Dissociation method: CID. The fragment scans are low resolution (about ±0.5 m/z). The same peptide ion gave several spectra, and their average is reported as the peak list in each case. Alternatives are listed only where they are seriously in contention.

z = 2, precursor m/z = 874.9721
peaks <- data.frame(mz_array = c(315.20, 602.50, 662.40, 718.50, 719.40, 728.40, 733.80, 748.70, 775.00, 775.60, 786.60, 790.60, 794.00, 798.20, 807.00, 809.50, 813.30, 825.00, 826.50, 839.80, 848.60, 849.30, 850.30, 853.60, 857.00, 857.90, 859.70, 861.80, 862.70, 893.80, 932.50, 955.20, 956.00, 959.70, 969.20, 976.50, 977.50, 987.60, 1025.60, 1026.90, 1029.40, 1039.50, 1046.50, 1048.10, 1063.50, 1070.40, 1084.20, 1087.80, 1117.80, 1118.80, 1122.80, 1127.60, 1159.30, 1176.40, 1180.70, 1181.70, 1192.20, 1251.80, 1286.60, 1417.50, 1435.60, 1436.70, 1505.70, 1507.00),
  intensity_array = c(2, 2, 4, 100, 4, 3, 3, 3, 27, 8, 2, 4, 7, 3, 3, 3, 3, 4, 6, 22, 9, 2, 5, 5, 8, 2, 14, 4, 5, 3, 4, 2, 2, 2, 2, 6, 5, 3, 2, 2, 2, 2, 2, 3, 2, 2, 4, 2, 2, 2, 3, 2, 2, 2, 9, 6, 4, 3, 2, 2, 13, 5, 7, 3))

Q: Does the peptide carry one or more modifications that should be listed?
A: No, none.

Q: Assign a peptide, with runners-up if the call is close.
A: SILPSAGFWQSFLAPK - 99%

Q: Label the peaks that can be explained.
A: y13++ (718.50); y14++ (775.00); y13 (1435.60); y10 (1180.70); b14 (1505.70); y8 (976.50); y10 isotope (1181.70); y13 isotope (1436.70); y8 isotope (977.50); y6 (662.40); y7 (790.60); y11 (1251.80); y3 (315.20)

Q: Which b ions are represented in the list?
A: b14.

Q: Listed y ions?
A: y3, y6, y7, y8, y10, y11, y13 and y14.

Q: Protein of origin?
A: Probable lipase C1672.09 (SPCC1672.09, O74430), residues 281 to 296.